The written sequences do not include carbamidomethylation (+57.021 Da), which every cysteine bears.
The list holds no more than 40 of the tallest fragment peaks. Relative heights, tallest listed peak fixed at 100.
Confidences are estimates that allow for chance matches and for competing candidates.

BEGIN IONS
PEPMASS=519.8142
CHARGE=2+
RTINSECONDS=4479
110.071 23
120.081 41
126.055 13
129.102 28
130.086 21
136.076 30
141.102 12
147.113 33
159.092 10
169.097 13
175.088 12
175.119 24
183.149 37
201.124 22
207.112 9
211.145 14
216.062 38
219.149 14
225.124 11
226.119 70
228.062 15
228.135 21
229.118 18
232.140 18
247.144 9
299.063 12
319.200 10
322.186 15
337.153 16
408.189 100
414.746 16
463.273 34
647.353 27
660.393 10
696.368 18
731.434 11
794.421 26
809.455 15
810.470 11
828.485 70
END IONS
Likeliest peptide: LPPALLDTAK
ID confidence: confident
Error: +1.7 ppm
Explained intensity: 35%
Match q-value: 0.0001
Order not fixed by the main ion series: L5-D7, T8-A9
What each peak is:
| m/z | ion |
|---|---|
| 129.102 | y1-H2O+ |
| 130.086 | y1-NH3+ |
| 147.113 | y1+ |
| 183.149 | a2+ |
| 201.124 | y2-NH3+ |
| 211.145 | b2+ |
| 319.200 | y3+ |
| 322.186 | y6-NH3++ |
| 414.746 | y8++ |
| 463.273 | y9++ |
| 660.393 | y6+ |
| 731.434 | y7+ |
| 810.470 | y8-H2O+ |
| 828.485 | y8+ |

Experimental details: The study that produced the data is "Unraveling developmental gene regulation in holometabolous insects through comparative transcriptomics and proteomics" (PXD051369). Sample species: Bombyx mori. The sample: material: whole animal; time: egg, freshly laid (white); stage: egg. The peptides result from digestion with trypsin. MS/MS on Orbitrap Exploris 480, fragmentation by HCD.